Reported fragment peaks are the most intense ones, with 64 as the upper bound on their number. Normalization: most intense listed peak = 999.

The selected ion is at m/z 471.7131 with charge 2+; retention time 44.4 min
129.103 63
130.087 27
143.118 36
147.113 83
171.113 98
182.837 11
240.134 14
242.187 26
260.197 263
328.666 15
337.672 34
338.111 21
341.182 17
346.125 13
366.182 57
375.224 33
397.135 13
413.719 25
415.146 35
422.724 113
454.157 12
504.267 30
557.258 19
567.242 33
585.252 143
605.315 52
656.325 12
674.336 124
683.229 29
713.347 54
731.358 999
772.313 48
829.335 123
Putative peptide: GLS[+79.9663]TEDLK
Conf.: 0.70
Could also be: LGS[+79.9663]TEDLK, 0.30
Two adjacent residues could be the other way round.
Precursor neutral mass: 941.412 Da
Peak annotations for the first candidate:
129.10: y1-H2O
130.09: y1-NH3
143.12: a2
147.11: y1
171.11: b2
240.13: b3-H3PO4
242.19: y2-H2O
260.20: y2
337.67: y6-H3PO4++
338.11: b3
341.18: b4-H3PO4
346.13: internal TED
375.22: y3
422.72: parent-H3PO4++
504.27: y4
585.25: b6-H3PO4
605.32: y5
674.34: y6-H3PO4
683.23: b6
772.31: y6

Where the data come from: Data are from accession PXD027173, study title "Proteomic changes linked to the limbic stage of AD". Taxon: Homo sapiens. Postmortem brain regions affected in the limbic stage of Alzheimer's disease (Braak III-IV) were compared with control brains by global proteomics, acetylation stoichiometry and phosphoproteomics. The regions are total hippocampus, CA1, entorhinal cortex and perirhinal cortex. Only 7 runs are deposited here, all from Alzheimer's disease tissue, mostly phosphoproteome runs. Recorded for this sample: material: brain tissue, entorhinal cortex; clinical group: Alzheimer's disease (Braak stage III-IV); extract: Fe(III)-IMAC phosphopeptide enrichment. Protease for the digest: trypsin. The instrument in this experiment was Q Exactive HF; ions were fragmented by HCD.